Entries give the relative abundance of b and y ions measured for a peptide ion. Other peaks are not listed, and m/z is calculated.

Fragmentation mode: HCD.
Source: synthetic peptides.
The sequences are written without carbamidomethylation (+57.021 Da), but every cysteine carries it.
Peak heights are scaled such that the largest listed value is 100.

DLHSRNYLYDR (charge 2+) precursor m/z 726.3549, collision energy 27
<pre>
175.119/43 = y1+
366.177/4 = b3+
453.209/1 = y3+
500.254/3 = y7++
581.786/2 = b9++
609.310/3 = b5+
612.299/5 = y9++
639.299/4 = b10++
668.841/100 = y10++
723.353/2 = b6+
729.357/2 = y5+
843.400/3 = y6+
999.501/4 = y7+
1162.564/5 = b9+
1277.591/36 = b10+
</pre>

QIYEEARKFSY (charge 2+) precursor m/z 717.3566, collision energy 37
<pre>
182.081/19 = y1+
242.150/14 = b2+
269.113/12 = y2+
405.213/4 = b3+
515.254/5 = y8++
544.277/6 = y4+
596.785/4 = y9++
626.820/3 = b10++
700.378/4 = y5+
771.415/38 = y6+
890.437/7 = b7+
900.457/40 = y7+
1018.532/3 = b8+
1029.500/61 = y8+
1192.563/100 = y9+
1305.647/4 = y10+
</pre>

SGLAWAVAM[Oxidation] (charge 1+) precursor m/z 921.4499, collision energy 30
<pre>
166.053/37 = y1+
237.090/77 = y2+
329.182/44 = b4+
336.159/29 = y3+
407.196/23 = y4+
515.261/44 = b5+
586.298/100 = b6+
593.275/15 = y5+
685.367/41 = b7+
756.404/14 = b8+
</pre>

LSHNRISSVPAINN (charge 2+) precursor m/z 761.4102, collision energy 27
<pre>
133.061/5 = y1+
247.104/24 = y2+
360.188/8 = y3+
448.241/2 = b8++
497.775/10 = b9++
528.278/68 = y5+
546.301/10 = b10++
581.820/44 = b11++
608.326/1 = b5+
627.346/4 = y6+
638.362/20 = b12++
661.352/5 = y12++
695.383/16 = b13++
721.410/5 = b6+
808.442/3 = b7+
895.474/5 = b8+
994.543/100 = b9+
1162.633/17 = b11+
1275.717/25 = b12+
</pre>

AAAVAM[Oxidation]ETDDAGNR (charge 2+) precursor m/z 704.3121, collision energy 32
<pre>
143.081/28 = b2+
175.119/5 = y1+
214.119/100 = b3+
289.162/2 = y2+
313.187/26 = b4+
346.183/11 = y3+
384.224/8 = b5+
417.220/31 = y4+
512.704/9 = y9++
531.260/2 = b6+
532.247/17 = y5+
548.222/9 = y10++
597.756/3 = y11++
633.275/1 = y12++
647.274/14 = y6+
660.302/1 = b7+
748.322/29 = y7+
877.365/33 = y8+
1024.400/26 = y9+
1095.437/44 = y10+
1194.505/5 = y11+
1265.543/2 = y12+
</pre>

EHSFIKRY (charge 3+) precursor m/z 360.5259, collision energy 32
<pre>
182.081/12 = y1+
267.109/15 = b2+
290.184/5 = y4++
338.182/31 = y2+
354.141/10 = b3+
363.719/7 = y5++
407.235/11 = y6++
449.748/2 = b7++
466.277/100 = y3+
475.764/3 = y7++
579.361/39 = y4+
726.430/7 = y5+
813.462/10 = y6+
</pre>

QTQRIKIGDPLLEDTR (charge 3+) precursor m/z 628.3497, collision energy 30
<pre>
175.119/3 = y1+
230.114/46 = b2+
276.167/100 = y2+
358.172/3 = b3+
378.230/3 = b6++
391.194/4 = y3+
422.232/35 = y7++
434.772/16 = b7++
463.283/7 = b8++
514.273/4 = b4+
520.236/17 = y4+
520.796/57 = b9++
564.798/2 = y10++
569.322/3 = b10++
625.864/7 = b11++
627.357/10 = b5+
633.320/30 = y5+
746.404/10 = y6+
755.452/8 = b6+
804.441/32 = b14++
843.457/67 = y7+
877.992/3 = y15++
1015.505/13 = y9+
1040.585/13 = b9+
1128.589/4 = y10+
</pre>

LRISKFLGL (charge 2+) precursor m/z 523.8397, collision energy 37
<pre>
132.102/25 = y1+
189.123/45 = y2+
270.192/15 = b2+
299.705/4 = b5++
302.207/6 = y3+
373.240/39 = b6++
383.277/6 = b3+
429.782/35 = b7++
458.292/9 = b8++
467.298/14 = y8++
470.309/15 = b4+
598.404/100 = b5+
745.472/56 = b6+
858.556/18 = b7+
915.577/8 = b8+
933.588/7 = y8+
</pre>

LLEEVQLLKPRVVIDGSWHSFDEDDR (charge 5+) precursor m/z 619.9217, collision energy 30
<pre>
175.119/43 = y1+
227.175/56 = b2+
290.146/100 = y2+
356.218/3 = b3+
405.173/8 = y3+
485.261/3 = b4+
510.704/43 = y8++
534.215/19 = y4+
603.744/2 = y9++
649.242/24 = y5+
675.771/34 = y11++
677.317/32 = y17+++
712.388/12 = b6+
720.015/30 = y18+++
733.284/3 = y12++
738.420/3 = b19+++
757.710/46 = y19+++
795.405/50 = y20+++
838.091/40 = y21+++
871.114/25 = y22+++
883.343/93 = y7+
914.128/18 = y23+++
957.142/7 = y24+++
1020.402/18 = y8+
</pre>

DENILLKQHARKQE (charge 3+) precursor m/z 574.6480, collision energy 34
<pre>
148.060/18 = y1+
245.077/71 = b2+
276.119/4 = y2+
359.120/51 = b3+
384.709/7 = y6++
404.214/5 = y3+
448.738/6 = y7++
472.204/9 = b4+
512.786/35 = y8++
560.315/9 = y4+
569.328/52 = y9++
585.288/2 = b5+
625.870/100 = y10++
631.352/22 = y5+
682.412/31 = y11++
723.912/2 = b12++
739.434/44 = y12++
768.411/22 = y6+
896.470/14 = y7+
1024.565/7 = y8+
1137.649/3 = y9+
</pre>

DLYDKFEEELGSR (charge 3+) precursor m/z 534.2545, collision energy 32
<pre>
175.119/22 = y1+
216.632/7 = y4++
229.118/56 = b2+
262.151/9 = y2+
319.172/100 = y3+
432.257/74 = y4+
483.730/3 = y8++
547.777/50 = y9++
561.299/47 = y5+
605.291/40 = y10++
686.823/96 = y11++
690.342/48 = y6+
782.372/3 = b6+
819.384/71 = y7+
911.415/5 = b7+
966.453/91 = y8+
1040.457/5 = b8+
1094.548/8 = y9+
1209.575/6 = y10+
</pre>